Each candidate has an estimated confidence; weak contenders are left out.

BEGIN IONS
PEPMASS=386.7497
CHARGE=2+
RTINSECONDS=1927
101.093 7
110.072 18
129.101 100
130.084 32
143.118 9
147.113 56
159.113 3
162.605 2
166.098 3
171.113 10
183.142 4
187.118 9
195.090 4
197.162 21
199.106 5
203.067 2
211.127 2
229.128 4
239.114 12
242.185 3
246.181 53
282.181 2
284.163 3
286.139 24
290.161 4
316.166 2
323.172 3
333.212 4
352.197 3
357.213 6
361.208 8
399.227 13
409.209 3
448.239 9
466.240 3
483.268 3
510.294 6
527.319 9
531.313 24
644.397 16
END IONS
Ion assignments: y1 +K = 147.113, y2 +V = 246.181, y3 +D = 361.208, y5 +GI = 531.313, y6 +I = 644.397, b2 +KI = 242.185, b5 +GID = 527.319, y1-H2O = 129.101, y1-NH3 = 130.084, b3-NH3 = 282.181, b5-NH3 = 510.294, int. IG-CO = 143.118, int. IG = 171.113, int. GID = 286.139, int. IGID = 399.227
Candidates, best first:
#1 KIGIDVK	95%
Formula: C35H65N9O10 | Intensity explained: 72% | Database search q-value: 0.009 | Source protein: Major cell-binding factor (peb1A, Q0P9X8) | Protein positions: 169-175 | Observed mass: 771.485 Da | Residues whose order the peaks leave open: G3-I4
Probable co-eluting peptide: HTLNQIDSVK (3+), giving b2 = 239.114, y3 = 333.212, b3 = 352.197, y4 = 448.239, b4 = 466.240

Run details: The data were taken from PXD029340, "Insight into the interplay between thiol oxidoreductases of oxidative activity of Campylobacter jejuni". The sample originates from Campylobacter jejuni subsp. jejuni 81116. Recorded for this sample: strain: 81116; genome: CP000814; material: cells; extract: periplasmic proteins (osmotic shock, TCA precipitation); medium: BHI with 5% fetal bovine serum; time: 16-18 h; setting: microaerobic, 37 °C. Protein digestion was performed with trypsin. Acquisition was done on Q Exactive.